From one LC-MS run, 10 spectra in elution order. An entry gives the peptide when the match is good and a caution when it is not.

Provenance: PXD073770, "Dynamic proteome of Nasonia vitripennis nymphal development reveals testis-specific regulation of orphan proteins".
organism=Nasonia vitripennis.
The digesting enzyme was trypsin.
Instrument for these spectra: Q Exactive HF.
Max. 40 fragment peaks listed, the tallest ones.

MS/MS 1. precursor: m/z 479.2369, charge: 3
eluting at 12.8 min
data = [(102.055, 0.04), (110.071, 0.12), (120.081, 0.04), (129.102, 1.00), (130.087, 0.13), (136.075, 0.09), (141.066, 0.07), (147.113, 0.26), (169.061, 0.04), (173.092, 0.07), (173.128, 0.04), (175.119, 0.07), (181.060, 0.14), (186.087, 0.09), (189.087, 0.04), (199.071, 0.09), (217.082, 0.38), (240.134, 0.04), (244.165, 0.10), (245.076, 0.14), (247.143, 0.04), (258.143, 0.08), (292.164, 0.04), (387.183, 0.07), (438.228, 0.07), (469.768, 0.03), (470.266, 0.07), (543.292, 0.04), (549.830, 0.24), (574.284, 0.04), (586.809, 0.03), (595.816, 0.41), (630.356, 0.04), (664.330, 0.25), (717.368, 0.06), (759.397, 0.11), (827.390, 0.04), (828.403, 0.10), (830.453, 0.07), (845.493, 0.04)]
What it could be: {"DESEEEKAKIEK as its M+1 isotope": "medium"}
Fragment assignments:
147.113 y1
845.493 y7
595.816 y10(2+)
245.076 b2
129.102 y1-H2O
130.087 y1-NH3
258.143 y2-H2O
543.292 y9-H2O(2+)
586.809 y10-H2O(2+)
217.082 a2
102.055 immonium E

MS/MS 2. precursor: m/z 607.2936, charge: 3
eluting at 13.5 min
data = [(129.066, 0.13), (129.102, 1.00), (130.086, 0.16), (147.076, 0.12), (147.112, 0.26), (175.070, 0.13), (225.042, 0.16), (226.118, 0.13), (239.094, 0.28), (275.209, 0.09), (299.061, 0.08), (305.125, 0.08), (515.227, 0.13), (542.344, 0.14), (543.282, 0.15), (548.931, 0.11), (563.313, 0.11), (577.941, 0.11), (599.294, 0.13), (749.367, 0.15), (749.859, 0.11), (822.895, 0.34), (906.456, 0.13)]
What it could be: {"SSFGKDGPHDIDSSNKK as its M+1 isotope": "fairly high"}
Modifications: none
Fragment assignments:
147.112 y1
275.209 y2
563.313 y5
906.456 y8
599.294 y11(2+)
749.367 y14(2+)
822.895 y15(2+)
175.070 b2
129.102 y1-H2O
130.086 y1-NH3
147.076 a2

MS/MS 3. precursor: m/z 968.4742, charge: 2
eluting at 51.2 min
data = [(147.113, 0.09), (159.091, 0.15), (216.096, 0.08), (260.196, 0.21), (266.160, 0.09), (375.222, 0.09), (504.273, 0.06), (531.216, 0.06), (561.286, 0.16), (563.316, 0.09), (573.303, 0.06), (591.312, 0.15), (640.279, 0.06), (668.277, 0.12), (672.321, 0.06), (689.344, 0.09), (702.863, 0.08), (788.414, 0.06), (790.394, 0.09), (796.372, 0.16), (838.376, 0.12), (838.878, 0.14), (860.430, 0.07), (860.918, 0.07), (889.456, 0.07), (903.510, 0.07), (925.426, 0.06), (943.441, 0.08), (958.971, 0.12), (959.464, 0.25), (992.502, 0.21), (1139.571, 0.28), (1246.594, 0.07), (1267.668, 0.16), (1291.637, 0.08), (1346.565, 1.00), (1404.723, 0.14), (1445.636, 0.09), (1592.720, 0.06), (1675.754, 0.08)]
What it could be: {"NTWEHKFGFVQGEDLK as its M+1 isotope": "high"}
Modifications: none
Source protein: Apolipophorins (100120378, A0A7M7G5E8)
Protein positions: 1221-1236
Fragment assignments:
147.113 y1
260.196 y2
375.222 y3
561.286 y5
689.344 y6
788.414 y7
992.502 y9
1139.571 y10
1267.668 y11
1404.723 y12
702.863 y12(2+)
860.430 y14(2+)
216.096 b2
531.216 b4
668.277 b5
796.372 b6
943.441 b7
1246.594 b10
1675.754 b14
838.376 b14(2+)
672.321 y6-NH3
925.426 b7-H2O
640.279 a5
958.971 p-H2O(2+)
959.464 p-NH3(2+)
266.160 HK internal
159.091 immonium W
838.878 b14(2+) iso1

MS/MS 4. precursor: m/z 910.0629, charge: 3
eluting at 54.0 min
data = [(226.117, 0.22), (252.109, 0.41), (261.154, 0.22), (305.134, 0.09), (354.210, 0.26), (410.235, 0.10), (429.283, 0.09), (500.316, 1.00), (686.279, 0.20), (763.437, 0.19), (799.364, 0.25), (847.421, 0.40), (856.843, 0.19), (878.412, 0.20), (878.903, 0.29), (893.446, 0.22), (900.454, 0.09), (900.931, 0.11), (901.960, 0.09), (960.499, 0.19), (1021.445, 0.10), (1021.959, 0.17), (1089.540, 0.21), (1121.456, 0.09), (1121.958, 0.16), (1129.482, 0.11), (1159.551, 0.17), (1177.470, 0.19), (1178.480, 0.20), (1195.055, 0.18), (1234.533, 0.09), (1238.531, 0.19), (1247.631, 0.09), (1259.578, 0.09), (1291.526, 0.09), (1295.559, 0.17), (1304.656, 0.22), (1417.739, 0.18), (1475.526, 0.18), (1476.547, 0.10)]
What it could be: {"HNAFSELSEDDDDYEISDRDINK as its M+1 isotope": "fairly high"}
Modifications: none
Fragment assignments:
261.154 y2
847.421 y7
960.499 y8
1089.540 y9
1021.445 y17(2+)
1129.482 y19(2+)
1238.531 y21(2+)
1295.559 y22(2+)
252.109 b2
686.279 b6
799.364 b7
1475.526 b13
1177.470 b20(2+)
305.134 b3-H2O

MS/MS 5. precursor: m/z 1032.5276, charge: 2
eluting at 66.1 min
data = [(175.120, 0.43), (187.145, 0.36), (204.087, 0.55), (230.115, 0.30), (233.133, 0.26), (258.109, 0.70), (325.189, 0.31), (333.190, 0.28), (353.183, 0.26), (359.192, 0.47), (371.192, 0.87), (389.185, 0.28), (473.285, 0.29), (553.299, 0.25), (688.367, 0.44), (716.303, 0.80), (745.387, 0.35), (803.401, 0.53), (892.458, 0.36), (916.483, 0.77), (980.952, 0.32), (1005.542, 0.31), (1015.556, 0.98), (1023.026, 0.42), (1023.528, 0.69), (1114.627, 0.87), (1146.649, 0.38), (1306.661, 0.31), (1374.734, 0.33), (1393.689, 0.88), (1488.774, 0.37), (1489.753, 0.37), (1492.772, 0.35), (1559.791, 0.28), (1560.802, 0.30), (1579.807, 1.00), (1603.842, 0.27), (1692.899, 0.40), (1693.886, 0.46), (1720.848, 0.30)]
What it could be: {"QEIISVSSDVLFSNGKPDK as its M+1 isotope": "fairly high"}
Modifications: none
Source protein: Apolipophorins (100120378, A0A7M7G5E8)
Protein positions: 911-929
Fragment assignments:
359.192 y3
745.387 y7
892.458 y8
1005.542 y9
1306.661 y12
1393.689 y13
1492.772 y14
1579.807 y15
1692.899 y16
258.109 b2
371.192 b3
353.183 b3-H2O
553.299 b5-H2O
230.115 a2
1023.026 p-H2O(2+)
1023.528 p-NH3(2+)

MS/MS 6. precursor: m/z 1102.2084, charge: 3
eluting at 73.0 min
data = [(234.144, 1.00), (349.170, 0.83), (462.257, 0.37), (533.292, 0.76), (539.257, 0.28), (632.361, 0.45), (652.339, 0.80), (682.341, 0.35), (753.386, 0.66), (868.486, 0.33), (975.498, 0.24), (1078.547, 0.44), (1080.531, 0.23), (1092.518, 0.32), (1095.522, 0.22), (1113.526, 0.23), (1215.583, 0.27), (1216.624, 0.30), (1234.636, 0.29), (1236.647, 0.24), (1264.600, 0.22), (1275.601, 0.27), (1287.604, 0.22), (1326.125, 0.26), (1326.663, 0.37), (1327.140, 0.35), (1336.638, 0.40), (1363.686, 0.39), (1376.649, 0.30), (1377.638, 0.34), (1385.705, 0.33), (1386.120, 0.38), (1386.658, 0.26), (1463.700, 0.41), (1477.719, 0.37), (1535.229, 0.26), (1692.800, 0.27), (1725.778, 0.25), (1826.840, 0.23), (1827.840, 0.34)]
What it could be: {"TKDGHITPLDGVEITDFSC[+57.0215]GYQHVVAIDSK as its M+2 isotope": "high"}
Modifications: carbamidomethylation on C19
Source protein: Protein RCC2 homolog (100119107, A0A7M7QRQ6)
Protein positions: 287-316
Fragment assignments:
234.144 y2
349.170 y3
462.257 y4
533.292 y5
632.361 y6
868.486 y8
1216.624 y11
1376.649 y12
1463.700 y13
1725.778 y15
1826.840 y16
1275.601 y23(2+)
1326.125 y24(2+)
539.257 b5
652.339 b6
753.386 b7
1078.547 b10
1234.636 b12
1363.686 b13
682.341 b13(2+)
1477.719 b27(2+)
1535.229 b28(2+)
1327.140 b24-H2O(2+)
1095.522 p-H2O(3+)
1827.840 y16 iso1

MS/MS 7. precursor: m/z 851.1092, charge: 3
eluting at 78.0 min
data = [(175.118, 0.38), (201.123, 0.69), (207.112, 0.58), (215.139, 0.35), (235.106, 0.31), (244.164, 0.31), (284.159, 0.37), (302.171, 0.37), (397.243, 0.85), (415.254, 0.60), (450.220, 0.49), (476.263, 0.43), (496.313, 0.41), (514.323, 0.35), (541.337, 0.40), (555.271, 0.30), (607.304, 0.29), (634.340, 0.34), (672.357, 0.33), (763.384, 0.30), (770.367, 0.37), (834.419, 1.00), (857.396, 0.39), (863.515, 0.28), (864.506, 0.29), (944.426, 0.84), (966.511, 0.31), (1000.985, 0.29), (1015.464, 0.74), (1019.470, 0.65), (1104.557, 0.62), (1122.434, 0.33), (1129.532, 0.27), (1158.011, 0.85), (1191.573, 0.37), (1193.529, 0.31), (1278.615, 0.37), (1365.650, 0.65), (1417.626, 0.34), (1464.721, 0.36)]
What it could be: {"TVTLVPTSSSIVSSSGNVAEAIDTSK as its M+1 isotope": "high"}
Modifications: none
Fragment assignments:
450.220 y4
634.340 y6
763.384 y7
834.419 y8
1104.557 y11
1191.573 y12
1278.615 y13
1365.650 y14
1464.721 y15
201.123 b2
302.171 b3
415.254 b4
514.323 b5
284.159 b3-H2O
397.243 b4-H2O
496.313 b5-H2O
215.139 TL internal

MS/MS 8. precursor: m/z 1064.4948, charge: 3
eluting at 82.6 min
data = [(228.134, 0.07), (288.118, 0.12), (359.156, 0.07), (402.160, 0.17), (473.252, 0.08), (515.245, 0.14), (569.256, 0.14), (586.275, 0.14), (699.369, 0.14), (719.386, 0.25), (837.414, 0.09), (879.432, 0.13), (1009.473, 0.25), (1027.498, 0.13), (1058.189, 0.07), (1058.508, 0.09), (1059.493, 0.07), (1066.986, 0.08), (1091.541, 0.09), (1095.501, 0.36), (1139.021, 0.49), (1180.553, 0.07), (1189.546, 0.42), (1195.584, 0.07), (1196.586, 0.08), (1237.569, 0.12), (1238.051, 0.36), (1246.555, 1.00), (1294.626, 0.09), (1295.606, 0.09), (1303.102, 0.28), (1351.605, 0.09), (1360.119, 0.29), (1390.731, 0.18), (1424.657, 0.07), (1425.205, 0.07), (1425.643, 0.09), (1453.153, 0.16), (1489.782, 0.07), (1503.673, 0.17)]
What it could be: {"AITGENINTSGDMENFYETLRDGTLLC[+57.0215]R as its M+1 isotope": "fairly high"}
Modifications: carbamidomethylation on C27
Source protein: Transgelin (100123559, A0A7M7G979)
Protein positions: 37-64
Fragment assignments:
719.386 y6
879.432 y14(2+)
1009.473 y16(2+)
1066.986 y17(2+)
1095.501 y18(2+)
1139.021 y19(2+)
1189.546 y20(2+)
1246.555 y21(2+)
1303.102 y22(2+)
1360.119 y23(2+)
1424.657 y24(2+)
1453.153 y25(2+)
1503.673 y26(2+)
586.275 b6
699.369 b7
1058.508 b11
1237.569 y21-H2O(2+)
1238.051 y21-NH3(2+)
1351.605 y23-NH3(2+)
569.256 b6-NH3
228.134 NI internal
288.118 TGE internal
402.160 TGEN internal

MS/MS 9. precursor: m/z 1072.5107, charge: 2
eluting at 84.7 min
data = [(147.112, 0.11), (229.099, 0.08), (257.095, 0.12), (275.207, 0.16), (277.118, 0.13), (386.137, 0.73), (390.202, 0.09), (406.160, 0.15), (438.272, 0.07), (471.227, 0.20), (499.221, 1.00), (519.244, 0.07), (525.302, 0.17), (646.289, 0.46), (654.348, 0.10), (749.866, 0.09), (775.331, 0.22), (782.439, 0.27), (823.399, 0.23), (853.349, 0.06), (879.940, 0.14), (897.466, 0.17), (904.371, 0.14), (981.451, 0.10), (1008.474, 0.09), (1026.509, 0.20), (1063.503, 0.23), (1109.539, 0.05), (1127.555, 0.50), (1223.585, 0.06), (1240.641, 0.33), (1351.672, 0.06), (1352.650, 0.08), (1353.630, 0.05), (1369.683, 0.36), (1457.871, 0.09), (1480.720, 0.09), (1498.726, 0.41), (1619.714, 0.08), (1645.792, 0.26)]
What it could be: {"C[+39.9949]LELFEELTEDKESYKK": "medium"}
Fragment assignments:
147.112 y1
275.207 y2
438.272 y3
525.302 y4
654.348 y5
782.439 y6
897.466 y7
1026.509 y8
1127.555 y9
1240.641 y10
1369.683 y11
1498.726 y12
749.866 y12(2+)
1645.792 y13
823.399 y13(2+)
879.940 y14(2+)
257.095 b2
386.137 b3
499.221 b4
646.289 b5
775.331 b6
904.371 b7
1619.714 b13
1109.539 y9-H2O
1351.672 y11-H2O
1352.650 y11-NH3
1480.720 y12-H2O
229.099 a2
471.227 a4
1063.503 p-H2O(2+)
277.118 FE internal
390.202 ELF internal
406.160 FEE internal
519.244 ELFE internal

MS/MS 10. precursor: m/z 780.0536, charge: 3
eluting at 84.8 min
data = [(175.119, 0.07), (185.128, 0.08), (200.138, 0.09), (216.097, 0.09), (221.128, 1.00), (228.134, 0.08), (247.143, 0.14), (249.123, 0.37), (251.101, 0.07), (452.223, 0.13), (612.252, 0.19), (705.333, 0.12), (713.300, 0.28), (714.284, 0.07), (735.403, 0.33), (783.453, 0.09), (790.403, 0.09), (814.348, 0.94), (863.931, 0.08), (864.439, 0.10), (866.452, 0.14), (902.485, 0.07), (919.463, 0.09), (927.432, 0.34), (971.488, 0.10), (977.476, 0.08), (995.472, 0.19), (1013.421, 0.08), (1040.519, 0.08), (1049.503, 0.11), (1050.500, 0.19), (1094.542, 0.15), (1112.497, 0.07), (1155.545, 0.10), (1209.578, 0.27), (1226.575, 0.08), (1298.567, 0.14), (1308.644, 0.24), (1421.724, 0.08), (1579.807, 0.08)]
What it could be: {"TFFSQFGTIVDVEMPFDKTK as its M+1 isotope": "high"}
Modifications: none
Source protein: RRM domain-containing protein (100120768, A0A7M7LRB5)
Protein positions: 154-173
Fragment assignments:
735.403 y6
866.452 y7
995.472 y8
1094.542 y9
1209.578 y10
1308.644 y11
1421.724 y12
1579.807 y14
790.403 y14(2+)
863.931 y15(2+)
971.488 y17(2+)
249.123 b2
977.476 y8-H2O
919.463 y16-NH3(2+)
1226.575 b11-NH3
221.128 a2
216.097 SQ internal
864.439 y15(2+) iso1